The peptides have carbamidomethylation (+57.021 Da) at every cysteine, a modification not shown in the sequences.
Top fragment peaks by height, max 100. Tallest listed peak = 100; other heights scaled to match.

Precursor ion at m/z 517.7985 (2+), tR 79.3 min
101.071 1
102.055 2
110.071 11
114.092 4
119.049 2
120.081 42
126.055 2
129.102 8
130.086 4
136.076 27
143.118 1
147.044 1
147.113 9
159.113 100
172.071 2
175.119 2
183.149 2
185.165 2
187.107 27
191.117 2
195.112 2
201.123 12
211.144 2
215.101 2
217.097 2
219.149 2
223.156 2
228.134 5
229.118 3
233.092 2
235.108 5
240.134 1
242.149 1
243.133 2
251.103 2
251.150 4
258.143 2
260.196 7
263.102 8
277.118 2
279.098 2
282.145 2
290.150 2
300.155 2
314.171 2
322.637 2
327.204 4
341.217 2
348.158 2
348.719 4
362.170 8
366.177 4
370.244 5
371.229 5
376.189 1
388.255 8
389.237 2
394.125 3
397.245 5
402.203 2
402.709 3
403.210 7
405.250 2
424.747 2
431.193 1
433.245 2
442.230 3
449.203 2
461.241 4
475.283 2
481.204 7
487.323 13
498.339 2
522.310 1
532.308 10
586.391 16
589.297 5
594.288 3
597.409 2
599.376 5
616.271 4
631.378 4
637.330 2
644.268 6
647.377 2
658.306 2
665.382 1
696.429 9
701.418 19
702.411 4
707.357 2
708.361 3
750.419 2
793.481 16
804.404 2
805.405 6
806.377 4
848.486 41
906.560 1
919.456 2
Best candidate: SVFDVVQIK
Confidence: 99%
Monoisotopic mass: 1033.5808 Da
Mass error: +1.6 ppm
Matched intensity: 58%
Cleavages seen: 7 of 8
Neutral mass: 1033.582 Da
Residues the ladder does not order: S1-V2
Interpreted peaks:
| m/z | ion |
|---|---|
| 159.113 | a2 |
| 120.081 | Imm-F |
| 848.486 | y7 |
| 187.107 | b2 |
| 701.418 | y6 |
| 586.391 | y5 |
| 487.323 | y4 |
| 147.113 | y1 |
| 362.170 | internal VFD |
| 129.102 | y1-18 |
| 388.255 | y3 |
| 263.102 | internal FD |
| 260.196 | y2 |
| 228.134 | internal VQ |
| 371.229 | y3-17 |
| 235.108 | internal FD-28 |
| 370.244 | y3-18 |
| 130.086 | y1-17 |
| 327.204 | internal VVQ |
| 461.241 | internal VFDV |
| 442.230 | internal DVVQ |
| 424.747 | y7^2 |
| 449.203 | b4 |
| 215.101 | internal DV |
| 314.171 | internal DVV |
| 341.217 | internal VQI |
| 431.193 | b4-18 |
| 242.149 | internal QI |
| 101.071 | Imm-Q |

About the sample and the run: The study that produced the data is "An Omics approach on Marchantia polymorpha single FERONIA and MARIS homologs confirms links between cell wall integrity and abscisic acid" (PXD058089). The sample derives from Marchantia polymorpha. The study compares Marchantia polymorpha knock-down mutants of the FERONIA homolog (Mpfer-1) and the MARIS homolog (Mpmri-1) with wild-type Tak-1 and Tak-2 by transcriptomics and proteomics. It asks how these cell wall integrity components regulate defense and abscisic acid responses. Proteins were proteolysed with trypsin. The peptide ions were fragmented by HCD; the mass spectrometer was Q Exactive Plus.